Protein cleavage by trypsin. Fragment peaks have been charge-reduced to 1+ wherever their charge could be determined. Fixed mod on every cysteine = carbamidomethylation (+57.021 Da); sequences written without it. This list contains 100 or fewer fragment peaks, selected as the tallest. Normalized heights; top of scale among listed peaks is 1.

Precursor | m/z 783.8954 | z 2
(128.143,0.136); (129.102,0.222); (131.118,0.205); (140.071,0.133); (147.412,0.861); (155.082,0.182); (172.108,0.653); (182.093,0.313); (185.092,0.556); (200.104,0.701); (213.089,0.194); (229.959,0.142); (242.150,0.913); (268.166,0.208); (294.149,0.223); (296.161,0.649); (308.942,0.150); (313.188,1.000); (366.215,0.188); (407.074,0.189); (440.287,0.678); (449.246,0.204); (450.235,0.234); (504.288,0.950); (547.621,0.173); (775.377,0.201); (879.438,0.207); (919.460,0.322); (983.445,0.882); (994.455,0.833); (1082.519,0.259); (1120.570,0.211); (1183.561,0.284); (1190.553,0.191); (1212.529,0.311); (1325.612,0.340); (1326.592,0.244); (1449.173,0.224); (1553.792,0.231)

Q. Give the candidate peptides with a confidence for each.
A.
#1 QALATVSDYNPLM[+15.9949]K: 99%

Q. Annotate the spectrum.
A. 313.188: b3, 504.288: y4, 983.445: y8, 200.104: b2, 440.287: y4-CH4SO, 172.108: a2, 296.161: b3-NH3, 919.460: y8-CH4SO, 182.093: b2-H2O, 1183.561: y10, 1082.519: y9, 294.149: y2, 129.102: y1-H2O, 775.377: parent-NH3++, 366.215: b4-H2O

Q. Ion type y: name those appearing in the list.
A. y2, y4, y8, y9 and y10.

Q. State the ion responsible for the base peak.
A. You are looking at b3 at m/z 313.188, which corresponds to the first 3 residues (QAL), charge 1+.

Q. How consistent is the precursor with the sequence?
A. Expected m/z 783.8952; deviation +0.2 ppm.

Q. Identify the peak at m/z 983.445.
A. The peak at m/z 983.445 is y8: the last 8 residues (SDYNPLMK), charge 1+.